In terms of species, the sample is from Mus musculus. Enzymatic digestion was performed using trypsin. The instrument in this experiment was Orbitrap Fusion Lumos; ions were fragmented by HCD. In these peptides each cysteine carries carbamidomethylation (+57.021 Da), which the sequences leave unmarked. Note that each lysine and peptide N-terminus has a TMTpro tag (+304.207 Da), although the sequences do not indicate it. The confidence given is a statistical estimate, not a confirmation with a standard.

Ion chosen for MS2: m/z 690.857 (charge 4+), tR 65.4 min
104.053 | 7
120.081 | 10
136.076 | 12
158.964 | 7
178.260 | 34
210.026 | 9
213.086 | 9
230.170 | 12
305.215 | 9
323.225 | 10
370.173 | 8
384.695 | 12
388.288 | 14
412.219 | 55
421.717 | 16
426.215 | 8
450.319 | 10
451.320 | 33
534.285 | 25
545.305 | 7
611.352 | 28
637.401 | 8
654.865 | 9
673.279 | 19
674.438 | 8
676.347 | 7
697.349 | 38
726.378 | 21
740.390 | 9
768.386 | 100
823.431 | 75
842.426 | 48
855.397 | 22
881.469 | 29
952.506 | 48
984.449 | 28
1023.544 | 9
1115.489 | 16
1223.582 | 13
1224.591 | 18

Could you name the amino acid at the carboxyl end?
Lysine (K).

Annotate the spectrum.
{"y1": 451.32, "y2": 611.35, "y3": 726.38, "y4": 823.43, "y4++": 412.22, "y6": 1023.54, "b3": 534.29, "b4": 697.35, "b5": 768.39, "b6": 881.47, "b7": 952.51, "a5": 740.39, "int. PD": 213.09, "int. PGSQ": 370.17, "Y immonium": 136.08, "tag ion": 305.22}

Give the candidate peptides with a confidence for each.
- GGDYALAPGSQTSDLSLPDCK | 99%

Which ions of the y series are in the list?
y1, y2, y3, y4 and y6.